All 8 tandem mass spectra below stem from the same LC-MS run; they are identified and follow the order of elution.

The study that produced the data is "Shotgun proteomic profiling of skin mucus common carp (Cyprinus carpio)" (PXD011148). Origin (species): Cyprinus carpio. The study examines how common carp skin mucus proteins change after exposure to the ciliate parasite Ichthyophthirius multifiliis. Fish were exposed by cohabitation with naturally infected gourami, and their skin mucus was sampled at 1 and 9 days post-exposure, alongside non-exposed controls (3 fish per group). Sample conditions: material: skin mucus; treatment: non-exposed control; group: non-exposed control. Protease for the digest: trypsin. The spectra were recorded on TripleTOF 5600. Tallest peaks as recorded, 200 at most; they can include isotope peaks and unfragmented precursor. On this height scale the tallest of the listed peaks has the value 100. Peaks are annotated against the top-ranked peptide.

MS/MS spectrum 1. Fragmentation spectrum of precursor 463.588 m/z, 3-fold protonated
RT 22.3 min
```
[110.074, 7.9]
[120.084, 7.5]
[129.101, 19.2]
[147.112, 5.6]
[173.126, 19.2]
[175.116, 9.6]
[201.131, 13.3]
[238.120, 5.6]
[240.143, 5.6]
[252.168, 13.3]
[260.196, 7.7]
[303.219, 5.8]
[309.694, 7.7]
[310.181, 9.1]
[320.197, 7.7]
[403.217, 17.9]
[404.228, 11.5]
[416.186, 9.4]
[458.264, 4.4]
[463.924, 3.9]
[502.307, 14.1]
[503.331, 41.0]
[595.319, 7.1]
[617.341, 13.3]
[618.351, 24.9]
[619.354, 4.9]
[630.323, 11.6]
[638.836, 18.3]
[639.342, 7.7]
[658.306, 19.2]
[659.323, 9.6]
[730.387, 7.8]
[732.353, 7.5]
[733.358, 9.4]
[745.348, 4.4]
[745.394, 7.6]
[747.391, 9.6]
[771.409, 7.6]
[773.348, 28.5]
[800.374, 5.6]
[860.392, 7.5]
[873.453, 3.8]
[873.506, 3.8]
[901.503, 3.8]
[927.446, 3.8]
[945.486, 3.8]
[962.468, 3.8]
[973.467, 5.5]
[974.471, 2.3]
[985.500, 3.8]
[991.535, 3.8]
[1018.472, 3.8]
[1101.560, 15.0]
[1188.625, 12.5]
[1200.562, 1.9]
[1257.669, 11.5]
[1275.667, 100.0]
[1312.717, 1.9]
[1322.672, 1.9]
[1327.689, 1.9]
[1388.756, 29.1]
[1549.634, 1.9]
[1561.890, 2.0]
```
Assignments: 173.126: a2, 175.116: y1, 252.168: y4^2, 303.219: y2, 416.186: int SGRD, 503.331: y4, 618.351: y5, 619.354: y5 M+1, 730.387: y6-NH3, 747.391: y6, 771.409: b7, 973.467: b9, 974.471: b9 M+1, 1188.625: y10, 1257.669: y11-H2O, 1275.667: y11, 1388.756: p
Possible peptides: {"ISGRDIEDSIKR": "99%"}
Mods: none
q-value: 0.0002
Order taken from the database: G3-I6

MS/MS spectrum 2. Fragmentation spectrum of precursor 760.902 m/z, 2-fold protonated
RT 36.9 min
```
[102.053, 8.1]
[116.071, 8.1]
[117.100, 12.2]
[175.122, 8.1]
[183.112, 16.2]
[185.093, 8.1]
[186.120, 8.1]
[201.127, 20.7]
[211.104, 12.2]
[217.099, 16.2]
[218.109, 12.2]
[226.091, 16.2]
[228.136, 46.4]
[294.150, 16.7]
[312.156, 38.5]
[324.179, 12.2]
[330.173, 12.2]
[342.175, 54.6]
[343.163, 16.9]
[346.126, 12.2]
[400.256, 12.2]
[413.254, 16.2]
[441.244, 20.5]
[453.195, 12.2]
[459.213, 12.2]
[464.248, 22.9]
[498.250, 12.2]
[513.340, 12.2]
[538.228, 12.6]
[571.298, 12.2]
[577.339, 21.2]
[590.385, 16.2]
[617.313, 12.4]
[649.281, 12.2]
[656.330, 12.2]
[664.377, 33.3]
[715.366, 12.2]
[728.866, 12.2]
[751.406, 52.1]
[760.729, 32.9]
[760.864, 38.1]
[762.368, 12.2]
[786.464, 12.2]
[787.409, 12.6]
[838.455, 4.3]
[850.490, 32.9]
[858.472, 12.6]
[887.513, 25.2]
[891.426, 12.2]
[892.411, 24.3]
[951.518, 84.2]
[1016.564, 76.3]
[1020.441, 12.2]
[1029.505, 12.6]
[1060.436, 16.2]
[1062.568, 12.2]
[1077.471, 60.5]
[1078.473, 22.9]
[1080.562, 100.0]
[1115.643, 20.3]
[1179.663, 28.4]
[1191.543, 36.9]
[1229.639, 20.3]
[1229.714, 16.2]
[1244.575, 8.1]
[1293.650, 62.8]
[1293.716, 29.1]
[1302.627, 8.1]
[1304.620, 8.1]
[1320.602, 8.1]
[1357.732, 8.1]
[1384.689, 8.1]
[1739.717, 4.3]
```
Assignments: 211.104: b2-NH3, 228.136: b2, 294.150: y2, 342.175: b3, 343.163: int NVE, 400.256: y4-CH4SO, 413.254: a4, 441.244: b4, 464.248: y4, 513.340: y5-CH4SO, 577.339: y5, 664.377: y6, 751.406: y7, 951.518: y9, 1016.564: y10-CH4SO, 1062.568: y10-H2O, 1080.562: y10, 1293.650: y12, 1357.732: y13-CH4SO
Possible peptides: {"VQNVETVSSLGIM(+15.99)K": "99%"}
Mods: oxidation on M13
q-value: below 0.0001
Order taken from the database: V1-Q2, T6-V7, G11-I12, M13-K14

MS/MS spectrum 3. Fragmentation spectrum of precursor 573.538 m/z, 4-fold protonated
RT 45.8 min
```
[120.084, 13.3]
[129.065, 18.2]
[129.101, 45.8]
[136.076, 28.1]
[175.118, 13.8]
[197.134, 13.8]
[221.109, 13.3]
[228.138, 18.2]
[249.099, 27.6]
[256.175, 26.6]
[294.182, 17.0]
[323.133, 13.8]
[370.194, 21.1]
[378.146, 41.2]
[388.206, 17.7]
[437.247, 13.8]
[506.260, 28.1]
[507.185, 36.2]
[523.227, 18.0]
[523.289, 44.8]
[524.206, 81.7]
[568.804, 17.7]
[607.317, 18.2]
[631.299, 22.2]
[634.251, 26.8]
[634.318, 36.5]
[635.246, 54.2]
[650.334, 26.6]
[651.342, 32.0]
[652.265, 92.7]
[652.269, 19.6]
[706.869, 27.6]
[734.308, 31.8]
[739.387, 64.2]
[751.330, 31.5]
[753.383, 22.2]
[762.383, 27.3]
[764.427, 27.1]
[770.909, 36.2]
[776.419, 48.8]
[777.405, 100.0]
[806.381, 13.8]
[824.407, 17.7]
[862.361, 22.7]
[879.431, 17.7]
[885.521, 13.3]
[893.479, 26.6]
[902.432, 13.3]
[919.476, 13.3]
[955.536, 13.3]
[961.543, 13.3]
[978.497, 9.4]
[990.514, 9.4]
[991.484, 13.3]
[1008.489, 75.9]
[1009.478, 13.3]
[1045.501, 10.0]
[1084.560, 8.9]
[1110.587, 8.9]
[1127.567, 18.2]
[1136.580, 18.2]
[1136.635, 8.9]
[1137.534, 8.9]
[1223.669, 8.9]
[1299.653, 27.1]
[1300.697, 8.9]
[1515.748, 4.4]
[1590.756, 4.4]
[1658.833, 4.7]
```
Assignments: 129.101: y1-H2O, 136.076: immonium Y, 249.099: b2-NH3, 294.182: y2, 378.146: b3-NH3, 506.260: y4-NH3, 507.185: b4-NH3, 523.289: y4, 524.206: b4, 568.804: y9^2, 634.251: b5-H2O, 634.318: y5-NH3, 635.246: b5-NH3, 650.334: y10^2, 651.342: y5, 652.269: b5, 706.869: y11^2, 734.308: b6-NH3, 751.330: b6, 762.383: y12-NH3^2, 764.427: y6, 770.909: y12^2, 862.361: b7-NH3, 893.479: y7, 991.484: y8-NH3, 1008.489: y8, 1136.580: y9, 1137.534: b9-H2O, 1299.653: y10
Possible peptides: {"QHEEQVQIYKDELQQTFK": "99%"}
Mods: none
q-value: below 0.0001
Order taken from the database: Q1-E4, Q15-T16, F17-K18

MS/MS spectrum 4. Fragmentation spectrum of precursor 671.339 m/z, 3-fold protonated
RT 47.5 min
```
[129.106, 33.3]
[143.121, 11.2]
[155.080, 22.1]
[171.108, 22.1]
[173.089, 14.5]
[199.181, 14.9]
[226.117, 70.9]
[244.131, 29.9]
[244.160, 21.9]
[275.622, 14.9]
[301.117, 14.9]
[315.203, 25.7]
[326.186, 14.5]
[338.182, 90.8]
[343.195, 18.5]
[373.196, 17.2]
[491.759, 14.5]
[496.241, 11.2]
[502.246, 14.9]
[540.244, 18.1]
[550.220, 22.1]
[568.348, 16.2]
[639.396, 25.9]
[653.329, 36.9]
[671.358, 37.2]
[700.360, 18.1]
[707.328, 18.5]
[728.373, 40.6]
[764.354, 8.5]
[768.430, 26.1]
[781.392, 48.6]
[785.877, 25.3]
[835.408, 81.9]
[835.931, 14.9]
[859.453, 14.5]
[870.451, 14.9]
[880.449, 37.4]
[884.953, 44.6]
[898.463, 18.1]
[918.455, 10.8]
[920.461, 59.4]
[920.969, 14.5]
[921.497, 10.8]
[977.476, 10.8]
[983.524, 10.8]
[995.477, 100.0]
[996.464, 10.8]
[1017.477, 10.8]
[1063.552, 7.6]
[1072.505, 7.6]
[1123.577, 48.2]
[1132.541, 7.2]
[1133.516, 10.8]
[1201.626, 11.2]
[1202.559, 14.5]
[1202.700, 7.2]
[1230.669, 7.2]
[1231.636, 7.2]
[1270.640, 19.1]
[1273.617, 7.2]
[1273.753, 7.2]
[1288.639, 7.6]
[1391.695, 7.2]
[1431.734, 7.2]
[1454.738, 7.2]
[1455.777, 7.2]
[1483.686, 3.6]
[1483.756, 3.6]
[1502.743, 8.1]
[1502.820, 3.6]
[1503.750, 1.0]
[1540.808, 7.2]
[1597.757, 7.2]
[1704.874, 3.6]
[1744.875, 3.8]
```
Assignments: 155.080: b2-H2O, 226.117: b3-H2O, 244.131: b3, 301.117: int DGQ, 315.203: a4, 338.182: y2, 343.195: b4, 540.244: y4, 653.329: y5, 728.373: y12^2, 764.354: y6-NH3, 781.392: y6, 785.877: y13^2, 835.408: y14^2, 880.449: y7, 884.953: y15^2, 920.461: y16^2, 920.969: y16^2 M+1, 977.476: y8-H2O, 995.477: y8, 1123.577: y9, 1132.541: b11, 1231.636: b12, 1270.640: y10, 1454.738: b14-H2O, 1455.777: b14-NH3
Possible peptides: {"ATAVVDGQFKDVQLSDYR": "99%"}
Mods: none
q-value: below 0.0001
Order taken from the database: A1-T2, G7-Q8, S15-D16, Y17-R18

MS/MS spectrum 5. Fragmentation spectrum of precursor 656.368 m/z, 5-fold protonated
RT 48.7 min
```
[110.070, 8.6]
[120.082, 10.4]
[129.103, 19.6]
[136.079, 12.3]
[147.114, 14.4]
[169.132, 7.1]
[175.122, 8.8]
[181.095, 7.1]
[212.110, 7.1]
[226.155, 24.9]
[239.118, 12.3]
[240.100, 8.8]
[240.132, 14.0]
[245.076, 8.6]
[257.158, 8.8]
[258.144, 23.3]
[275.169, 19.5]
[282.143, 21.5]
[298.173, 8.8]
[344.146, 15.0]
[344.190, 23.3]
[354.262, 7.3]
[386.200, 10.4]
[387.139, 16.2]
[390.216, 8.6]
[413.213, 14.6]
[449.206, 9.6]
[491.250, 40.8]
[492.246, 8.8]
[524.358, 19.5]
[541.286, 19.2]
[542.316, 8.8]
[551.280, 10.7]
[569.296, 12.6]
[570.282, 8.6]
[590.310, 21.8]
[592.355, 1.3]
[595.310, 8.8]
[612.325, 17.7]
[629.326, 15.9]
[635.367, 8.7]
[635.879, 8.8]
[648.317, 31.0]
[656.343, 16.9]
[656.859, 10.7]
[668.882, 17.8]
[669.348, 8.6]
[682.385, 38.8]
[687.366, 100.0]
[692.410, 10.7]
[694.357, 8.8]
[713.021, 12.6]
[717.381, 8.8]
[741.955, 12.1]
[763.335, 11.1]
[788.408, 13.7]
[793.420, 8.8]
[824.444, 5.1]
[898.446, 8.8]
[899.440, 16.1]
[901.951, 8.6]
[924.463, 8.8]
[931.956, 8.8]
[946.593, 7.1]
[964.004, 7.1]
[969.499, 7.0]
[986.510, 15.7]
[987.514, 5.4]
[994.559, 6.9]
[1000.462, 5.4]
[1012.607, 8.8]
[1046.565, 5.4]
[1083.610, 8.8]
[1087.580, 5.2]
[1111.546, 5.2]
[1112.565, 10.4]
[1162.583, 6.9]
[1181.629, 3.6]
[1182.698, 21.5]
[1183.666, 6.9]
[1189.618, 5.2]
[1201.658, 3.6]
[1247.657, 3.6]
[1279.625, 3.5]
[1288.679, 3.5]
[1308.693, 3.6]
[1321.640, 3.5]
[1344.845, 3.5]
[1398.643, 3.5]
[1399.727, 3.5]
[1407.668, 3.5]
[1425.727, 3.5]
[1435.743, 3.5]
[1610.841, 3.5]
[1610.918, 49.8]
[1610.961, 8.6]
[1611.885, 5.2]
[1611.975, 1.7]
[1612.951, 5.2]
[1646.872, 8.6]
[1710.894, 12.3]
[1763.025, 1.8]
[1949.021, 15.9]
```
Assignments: 110.070: immonium H, 129.103: y1-H2O, 147.114: y1, 257.158: y2-H2O, 258.144: y2-NH3, 275.169: y2, 298.173: int TPV, 344.146: int DEV, 344.190: y6^2, 386.200: y3-H2O, 491.250: y4, 524.358: b5, 541.286: y10-H2O^2, 542.316: b10^2, 590.310: y5, 635.367: b12^2, 669.348: y6-H2O, 687.366: y6, 788.408: y7, 969.499: y9-NH3, 986.510: y9, 987.514: y9 M+1, 1083.610: b10, 1181.629: y11-NH3, 1182.698: b11, 1425.727: y13-NH3, 1610.918: b15
Possible peptides: {"IGPKKPLPDHVSIVEPKDEVLPTTPVSEQK": "90%"}
Mods: none
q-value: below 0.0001
Order taken from the database: I1-K5, P6-H10, I13-E15, P16-L21, P22-T23, S27-E28

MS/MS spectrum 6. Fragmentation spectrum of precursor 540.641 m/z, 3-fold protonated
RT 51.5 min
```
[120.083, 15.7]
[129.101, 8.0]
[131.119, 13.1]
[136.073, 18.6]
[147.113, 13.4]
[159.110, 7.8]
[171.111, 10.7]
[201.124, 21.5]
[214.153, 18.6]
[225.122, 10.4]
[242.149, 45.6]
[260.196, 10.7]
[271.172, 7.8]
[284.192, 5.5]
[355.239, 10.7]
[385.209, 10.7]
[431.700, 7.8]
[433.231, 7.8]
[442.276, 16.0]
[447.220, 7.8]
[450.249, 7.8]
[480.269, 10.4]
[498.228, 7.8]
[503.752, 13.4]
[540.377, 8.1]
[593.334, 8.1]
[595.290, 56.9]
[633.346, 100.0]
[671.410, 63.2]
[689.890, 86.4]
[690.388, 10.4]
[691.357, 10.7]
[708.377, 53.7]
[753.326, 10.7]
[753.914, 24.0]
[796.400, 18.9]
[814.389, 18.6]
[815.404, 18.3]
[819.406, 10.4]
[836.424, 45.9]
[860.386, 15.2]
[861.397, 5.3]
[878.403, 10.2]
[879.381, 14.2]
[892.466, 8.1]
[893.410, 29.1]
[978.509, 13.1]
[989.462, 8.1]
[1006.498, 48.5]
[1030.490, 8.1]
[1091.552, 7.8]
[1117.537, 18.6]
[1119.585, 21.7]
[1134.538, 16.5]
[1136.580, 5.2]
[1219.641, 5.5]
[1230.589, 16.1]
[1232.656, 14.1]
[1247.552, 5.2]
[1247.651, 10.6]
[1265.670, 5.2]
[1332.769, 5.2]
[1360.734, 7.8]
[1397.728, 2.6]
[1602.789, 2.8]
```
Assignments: 129.101: y1-H2O, 147.113: y1, 214.153: a2, 225.122: b2-NH3, 242.149: b2, 260.196: y2, 355.239: b3, 385.209: y7-NH3^2, 633.346: y11^2, 671.410: y6, 689.890: y12^2, 690.388: y12^2 M+1, 753.914: y13^2, 1219.641: a11, 1230.589: b11-NH3, 1247.651: b11, 1265.670: y11, 1360.734: b12
Possible peptides: {"IQIPRPEDPSNLIK": "99%"}
Mods: none
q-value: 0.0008
Order taken from the database: P4-D8, P9-N11

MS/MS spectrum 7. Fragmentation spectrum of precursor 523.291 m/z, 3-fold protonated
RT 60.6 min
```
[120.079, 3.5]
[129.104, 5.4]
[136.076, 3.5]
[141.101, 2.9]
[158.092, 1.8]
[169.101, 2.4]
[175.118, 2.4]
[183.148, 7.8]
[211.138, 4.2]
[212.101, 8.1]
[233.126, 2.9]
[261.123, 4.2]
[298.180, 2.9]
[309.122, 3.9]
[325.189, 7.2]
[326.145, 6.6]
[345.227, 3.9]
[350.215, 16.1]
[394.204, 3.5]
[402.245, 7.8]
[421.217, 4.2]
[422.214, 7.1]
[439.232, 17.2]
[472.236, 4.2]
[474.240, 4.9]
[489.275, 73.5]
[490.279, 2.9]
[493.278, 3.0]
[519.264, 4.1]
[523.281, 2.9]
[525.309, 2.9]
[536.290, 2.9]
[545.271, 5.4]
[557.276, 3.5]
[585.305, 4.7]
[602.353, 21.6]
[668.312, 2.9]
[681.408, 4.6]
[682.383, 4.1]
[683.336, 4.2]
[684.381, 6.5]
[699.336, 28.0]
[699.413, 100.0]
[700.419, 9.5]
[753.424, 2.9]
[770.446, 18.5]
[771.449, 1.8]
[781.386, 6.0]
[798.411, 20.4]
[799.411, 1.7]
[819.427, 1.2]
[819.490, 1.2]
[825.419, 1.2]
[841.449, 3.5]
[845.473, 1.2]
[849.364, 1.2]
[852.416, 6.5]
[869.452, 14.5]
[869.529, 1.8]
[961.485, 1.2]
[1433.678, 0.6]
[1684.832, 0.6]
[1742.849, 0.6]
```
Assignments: 136.076: immonium Y, 158.092: y1-NH3, 175.118: y1, 212.101: b2, 233.126: int PY-CO, 261.123: int PY, 309.122: b3-NH3, 325.189: int PNL, 326.145: b3, 345.227: y3, 350.215: y7^2, 402.245: y4, 421.217: b4-H2O, 439.232: b4, 489.275: y5, 490.279: y5 M+1, 519.264: b5-NH3, 536.290: b5, 585.305: int PNLPY, 602.353: y6, 681.408: y7-H2O, 682.383: y7-NH3, 699.336: b6, 699.413: y7, 700.419: y7 M+1, 753.424: y8-NH3, 770.446: y8, 771.449: y8 M+1, 781.386: b7-NH3, 798.411: b7, 799.411: b7 M+1, 841.449: a8, 852.416: b8-NH3, 869.452: b8, 869.529: y9
Possible peptides: {"NPNLPYVAPISGGLR": "99%"}
Mods: none
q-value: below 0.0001
Order taken from the database: N1-P2, G13-L14

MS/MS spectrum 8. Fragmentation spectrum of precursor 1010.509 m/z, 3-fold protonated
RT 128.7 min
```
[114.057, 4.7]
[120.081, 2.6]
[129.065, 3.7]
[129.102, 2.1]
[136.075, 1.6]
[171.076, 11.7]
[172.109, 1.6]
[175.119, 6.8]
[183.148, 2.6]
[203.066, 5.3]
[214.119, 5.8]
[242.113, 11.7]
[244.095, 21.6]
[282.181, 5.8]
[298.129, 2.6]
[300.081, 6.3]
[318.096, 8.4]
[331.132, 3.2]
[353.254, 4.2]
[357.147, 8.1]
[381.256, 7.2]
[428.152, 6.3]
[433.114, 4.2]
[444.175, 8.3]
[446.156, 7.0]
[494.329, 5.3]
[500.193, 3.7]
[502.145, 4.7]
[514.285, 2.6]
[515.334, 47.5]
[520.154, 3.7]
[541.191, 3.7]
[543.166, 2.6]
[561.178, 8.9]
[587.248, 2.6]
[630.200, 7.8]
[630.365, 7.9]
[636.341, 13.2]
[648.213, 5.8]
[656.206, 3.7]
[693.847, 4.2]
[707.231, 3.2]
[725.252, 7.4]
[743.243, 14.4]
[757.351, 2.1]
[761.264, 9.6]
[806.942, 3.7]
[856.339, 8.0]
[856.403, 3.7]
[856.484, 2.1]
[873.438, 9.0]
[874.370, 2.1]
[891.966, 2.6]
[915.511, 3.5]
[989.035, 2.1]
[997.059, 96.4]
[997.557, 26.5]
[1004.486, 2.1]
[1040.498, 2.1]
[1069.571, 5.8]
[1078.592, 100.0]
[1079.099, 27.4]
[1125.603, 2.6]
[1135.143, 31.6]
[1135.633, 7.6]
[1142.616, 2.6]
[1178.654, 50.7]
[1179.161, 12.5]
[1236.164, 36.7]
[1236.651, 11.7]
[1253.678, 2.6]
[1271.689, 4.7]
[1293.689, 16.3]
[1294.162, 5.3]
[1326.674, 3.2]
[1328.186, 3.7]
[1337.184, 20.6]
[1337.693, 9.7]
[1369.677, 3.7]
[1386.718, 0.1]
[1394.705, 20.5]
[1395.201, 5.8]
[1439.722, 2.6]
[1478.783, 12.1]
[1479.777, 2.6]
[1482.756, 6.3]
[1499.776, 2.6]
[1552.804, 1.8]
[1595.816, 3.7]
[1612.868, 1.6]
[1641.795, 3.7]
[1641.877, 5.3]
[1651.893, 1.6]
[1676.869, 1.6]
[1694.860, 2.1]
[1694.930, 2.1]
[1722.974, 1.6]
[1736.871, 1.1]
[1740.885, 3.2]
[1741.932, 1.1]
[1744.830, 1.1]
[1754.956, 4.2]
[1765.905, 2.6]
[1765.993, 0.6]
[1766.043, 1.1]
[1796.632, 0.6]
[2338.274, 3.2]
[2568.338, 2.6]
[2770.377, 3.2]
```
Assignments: 114.057: b1, 129.065: int GA, 136.075: immonium Y, 171.076: b2, 175.119: y1, 203.066: int DS, 214.119: a3, 242.113: b3, 244.095: int NE, 282.181: int PIA, 318.096: int DSD, 357.147: b4, 444.175: b5, 515.334: y4, 541.191: b6-H2O, 630.365: y5, 636.341: y10^2, 656.206: b7-H2O, 693.847: y11^2, 743.243: b8-H2O, 761.264: b8, 806.942: y13^2, 856.339: b9-H2O, 856.403: y7-NH3, 856.484: y14^2, 873.438: y7, 997.059: y17^2, 997.557: y17^2 M+1, 1004.486: p-H2O^3, 1069.571: y18-H2O^2, 1078.592: y18^2, 1079.099: y18^2 M+1, 1125.603: y9-NH3, 1135.143: y19^2, 1142.616: y9, 1178.654: y20^2, 1179.161: y20^2 M+1, 1236.164: y21^2, 1253.678: y10-H2O, 1271.689: y10, 1293.689: y22^2, 1328.186: y23-H2O^2, 1337.184: y23^2, 1337.693: y23^2 M+1, 1369.677: y11-NH3, 1386.718: y11, 1394.705: y24^2, 1395.201: y24^2 M+1, 1482.756: y12-NH3, 1499.776: y12, 1595.816: y13-NH3, 1612.868: y13, 1694.930: y14-NH3, 2338.274: y20-H2O, 2568.338: y22-H2O, 2770.377: y24-H2O
Possible peptides: {"(+42.01)-AGADSDDSLYPIAVLIDELRNEDVQLR": "99%"}
Mods: acetylation on the N-terminus
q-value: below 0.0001
Order taken from the database: P11-A13, L19-R20, N21-E22, V24-L26